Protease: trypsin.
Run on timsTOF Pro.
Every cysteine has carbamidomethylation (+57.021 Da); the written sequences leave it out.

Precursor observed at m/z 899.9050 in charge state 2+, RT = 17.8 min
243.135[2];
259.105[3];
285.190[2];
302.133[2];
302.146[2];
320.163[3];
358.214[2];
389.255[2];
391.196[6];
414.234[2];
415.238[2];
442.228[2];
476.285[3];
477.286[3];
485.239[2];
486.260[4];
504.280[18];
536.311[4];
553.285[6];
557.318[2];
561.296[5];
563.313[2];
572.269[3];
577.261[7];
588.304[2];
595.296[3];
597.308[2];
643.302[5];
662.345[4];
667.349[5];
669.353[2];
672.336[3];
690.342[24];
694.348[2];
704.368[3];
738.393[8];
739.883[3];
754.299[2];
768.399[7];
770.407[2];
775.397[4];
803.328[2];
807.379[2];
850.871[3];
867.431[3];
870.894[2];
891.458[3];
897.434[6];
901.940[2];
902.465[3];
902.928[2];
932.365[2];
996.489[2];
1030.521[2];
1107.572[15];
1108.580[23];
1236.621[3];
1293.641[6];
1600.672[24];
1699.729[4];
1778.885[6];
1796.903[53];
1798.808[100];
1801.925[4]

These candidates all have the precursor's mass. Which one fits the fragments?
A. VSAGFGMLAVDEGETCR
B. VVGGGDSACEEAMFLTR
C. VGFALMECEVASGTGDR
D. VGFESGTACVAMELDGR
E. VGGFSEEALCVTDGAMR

(B)
Counting the matched b and y ions gives 1 for A, 13 for B, 1 for C, 2 for D and 2 for E.

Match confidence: confident
Peak labels: 389.255 is y3, 485.239 is b6, 536.311 is y4, 572.269 is b7, 643.302 is b8, 667.349 is y5, 738.393 is y6, 803.328 is b9, 867.431 is y7, 932.365 is b10, 996.489 is y8, 1600.672 is y15, 1699.729 is y16, 1798.808 is precursor